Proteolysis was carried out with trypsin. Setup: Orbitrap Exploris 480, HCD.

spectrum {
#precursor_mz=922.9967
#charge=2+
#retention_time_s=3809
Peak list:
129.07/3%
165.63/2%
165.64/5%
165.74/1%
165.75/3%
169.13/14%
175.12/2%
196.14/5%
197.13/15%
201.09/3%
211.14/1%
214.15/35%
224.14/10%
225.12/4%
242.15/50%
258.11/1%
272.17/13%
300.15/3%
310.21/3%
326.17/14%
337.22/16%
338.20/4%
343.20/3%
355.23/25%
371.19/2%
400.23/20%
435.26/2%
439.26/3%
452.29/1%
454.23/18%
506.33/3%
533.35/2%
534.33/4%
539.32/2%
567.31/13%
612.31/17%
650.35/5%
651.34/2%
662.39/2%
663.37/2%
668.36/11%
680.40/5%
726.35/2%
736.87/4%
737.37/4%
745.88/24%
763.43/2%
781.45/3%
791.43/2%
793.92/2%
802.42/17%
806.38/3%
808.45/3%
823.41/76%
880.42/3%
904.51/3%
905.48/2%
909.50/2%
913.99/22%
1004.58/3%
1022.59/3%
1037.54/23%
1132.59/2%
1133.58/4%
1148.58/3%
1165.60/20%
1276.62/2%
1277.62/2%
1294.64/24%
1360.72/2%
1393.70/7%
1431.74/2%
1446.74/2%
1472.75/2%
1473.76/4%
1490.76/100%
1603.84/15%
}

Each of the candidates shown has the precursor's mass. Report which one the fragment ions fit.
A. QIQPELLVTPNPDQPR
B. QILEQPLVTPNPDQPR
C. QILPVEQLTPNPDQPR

QILPVEQLTPNPDQPR, listed as C. b and y ions that find a matching peak: 10 for A, 13 for B and 20 for C.

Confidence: 99%
Annotated peaks: 169.13 [int. PV-CO] | 175.12 [y1] | 197.13 [int. PV] | 211.14 [int. LP] | 214.15 [a2] | 224.14 [b2-H2O] | 225.12 [b2-NH3] | 242.15 [b2] | 258.11 [int. EQ] | 272.17 [y2] | 310.21 [int. LPV] | 326.17 [int. PVE] | 337.22 [b3-H2O] | 338.20 [b3-NH3] | 343.20 [int. QLT] | 355.23 [b3] | 371.19 [int. EQL] | 400.23 [y3] | 435.26 [b4-NH3] | 439.26 [int. LPVE] | 452.29 [b4] | 454.23 [int. PVEQ] | 533.35 [b5-H2O] | 534.33 [b5-NH3] | 567.31 [int. PVEQL] | 612.31 [y5] | 662.39 [b6-H2O] | 663.37 [b6-NH3] | 668.36 [int. PVEQLT] | 680.40 [b6] | 726.35 [y6] | 736.87 [y13-H2O++] | 737.37 [y13-NH3++] | 745.88 [y13++] | 791.43 [b7-NH3] | 793.92 [y14-NH3++] | 802.42 [y14++] | 806.38 [y7-NH3] | 808.45 [b7] | 823.41 [y7] | 904.51 [b8-NH3] | 913.99 [p-H2O++] | 1004.58 [b9-H2O] | 1022.59 [b9] | 1037.54 [y9] | 1148.58 [y10-NH3] | 1165.60 [y10] | 1276.62 [y11-H2O] | 1277.62 [y11-H2O 13C] | 1294.64 [y11] | 1393.70 [y12] | 1472.75 [y13-H2O] | 1490.76 [y13] | 1603.84 [y14]